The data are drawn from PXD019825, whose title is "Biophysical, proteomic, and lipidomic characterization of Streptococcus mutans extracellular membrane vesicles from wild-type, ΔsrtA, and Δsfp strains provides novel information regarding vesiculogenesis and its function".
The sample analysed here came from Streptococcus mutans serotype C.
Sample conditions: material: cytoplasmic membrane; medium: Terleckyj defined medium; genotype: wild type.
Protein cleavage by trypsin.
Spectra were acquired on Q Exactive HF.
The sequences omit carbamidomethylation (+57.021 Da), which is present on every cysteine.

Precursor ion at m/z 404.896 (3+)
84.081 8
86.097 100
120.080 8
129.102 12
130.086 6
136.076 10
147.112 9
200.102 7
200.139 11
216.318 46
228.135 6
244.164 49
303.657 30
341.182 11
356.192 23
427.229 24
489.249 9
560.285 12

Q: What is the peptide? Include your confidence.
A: NIQALLANMPK
Probability correct: 99%

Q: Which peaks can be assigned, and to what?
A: 147.112: y1 +K, 244.164: y2 +P, 489.249: y4 +NM, 560.285: y5 +A, 228.135: b2 +NI, 356.192: b3 +Q, 427.229: b4 +A, 129.102: y1-H2O, 130.086: y1-NH3, 200.139: a2, 200.102: internal QA, 84.081: Imm-K-NH3, 86.097: Imm-L/I

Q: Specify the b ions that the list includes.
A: b2, b3 and b4.

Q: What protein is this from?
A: Glycosyltransferase family 4 protein (IGS65_000795, A0AAX1K3J6), residues 221 to 231.

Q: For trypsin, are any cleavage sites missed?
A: None.

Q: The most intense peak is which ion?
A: m/z 86.097 corresponds to Imm-L/I, i.e. the immonium ion of leucine or isoleucine.